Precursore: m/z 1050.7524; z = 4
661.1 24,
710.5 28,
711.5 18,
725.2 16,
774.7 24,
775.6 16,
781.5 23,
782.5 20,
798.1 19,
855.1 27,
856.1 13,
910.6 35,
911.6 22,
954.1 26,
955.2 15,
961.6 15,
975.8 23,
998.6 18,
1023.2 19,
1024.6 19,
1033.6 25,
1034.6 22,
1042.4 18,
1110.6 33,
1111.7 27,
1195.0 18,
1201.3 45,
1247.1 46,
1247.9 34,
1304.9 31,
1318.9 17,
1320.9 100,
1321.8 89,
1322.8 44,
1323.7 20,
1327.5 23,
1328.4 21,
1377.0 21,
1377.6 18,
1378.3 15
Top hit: NPFNKPNIETGENHN[Deamidated]GQSISNENDVKPISIEAPQ[Deamidated]FYR
Estimated probability: 10%
Close rivals: NPFNKPNIETGENHN[Deamidated]GQSISNEN[Deamidated]DVKPISIEAPQFYR 10%; NPFNKPNIETGENHN[Deamidated]GQSISN[Deamidated]ENDVKPISIEAPQFYR 5%; NPFNKPNIETGENHN[Deamidated]GQ[Deamidated]SISNENDVKPISIEAPQFYR 5%
Annotation (first sequence):
y25^3 or y16^2	954.1
y8	1024.6
y22^2	1247.1
y23^2	1304.9

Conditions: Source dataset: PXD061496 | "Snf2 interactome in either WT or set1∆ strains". The sample was sourced from Saccharomyces cerevisiae. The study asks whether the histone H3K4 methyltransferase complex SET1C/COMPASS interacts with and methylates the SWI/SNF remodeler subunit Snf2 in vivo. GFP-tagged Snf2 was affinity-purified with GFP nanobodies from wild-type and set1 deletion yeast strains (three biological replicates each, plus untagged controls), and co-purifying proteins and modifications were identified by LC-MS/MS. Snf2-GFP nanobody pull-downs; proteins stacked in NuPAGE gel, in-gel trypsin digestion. The sample: material: Snf2-GFP affinity purification; extract: GFP nanobody pull-down, in-gel trypsin digest. Peptides were produced with trypsin as the protease. Acquisition was done on Orbitrap Fusion. Fragment tolerance: 0.5 m/z.